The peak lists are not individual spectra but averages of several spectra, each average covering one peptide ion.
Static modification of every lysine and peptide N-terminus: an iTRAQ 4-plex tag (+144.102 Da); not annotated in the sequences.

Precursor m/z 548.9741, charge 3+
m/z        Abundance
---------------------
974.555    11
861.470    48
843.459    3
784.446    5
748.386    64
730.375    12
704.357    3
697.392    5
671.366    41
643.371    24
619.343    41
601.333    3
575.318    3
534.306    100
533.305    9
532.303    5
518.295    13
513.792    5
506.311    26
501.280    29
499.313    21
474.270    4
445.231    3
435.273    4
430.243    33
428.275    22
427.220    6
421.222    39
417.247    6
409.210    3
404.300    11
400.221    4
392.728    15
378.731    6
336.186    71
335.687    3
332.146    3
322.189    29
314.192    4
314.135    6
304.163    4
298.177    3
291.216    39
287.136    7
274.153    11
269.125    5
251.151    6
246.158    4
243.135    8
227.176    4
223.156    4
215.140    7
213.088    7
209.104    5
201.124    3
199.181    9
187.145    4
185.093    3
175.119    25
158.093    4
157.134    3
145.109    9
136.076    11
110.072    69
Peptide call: EFLHLIETTIER - high, 99%
Matched intensity: 72%
Order taken from the database: none
Ion assignments: 175.119 (y1 +R); 304.163 (y2 +E); 417.247 (y3 +I); 518.295 (y4 +T); 619.343 (y5 +T); 748.386 (y6 +E); 861.470 (y7 +I); 974.555 (y8 +L); 274.153 (b1 +E); 421.222 (b2 +F); 534.306 (b3 +L); 671.366 (b4 +H); 336.186 (b4++); 784.446 (b5 +L); 392.728 (b5++); 513.792 (b7++ +IE); 158.093 (y1-NH3); 287.136 (y2-NH3); 400.221 (y3-NH3); 601.333 (y5-H2O); 730.375 (y6-H2O); 843.459 (y7-H2O); 246.158 (a1); 506.311 (a3); 643.371 (a4); 187.145 (int(TI-CO)); 199.181 (int(LI-CO)); 215.140 (int(TI)); 223.156 (int(LH-CO)); 227.176 (int(LI)); 243.135 (int(IE)); 251.151 (int(LH)); 314.135 (int(ETT-H2O)); 332.146 (int(ETT)); 445.231 (int(IETT)); 110.072 (immonium H); 145.109 (tag ion)

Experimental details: Species: Plasmodium falciparum. Peptides were fragmented with HCD.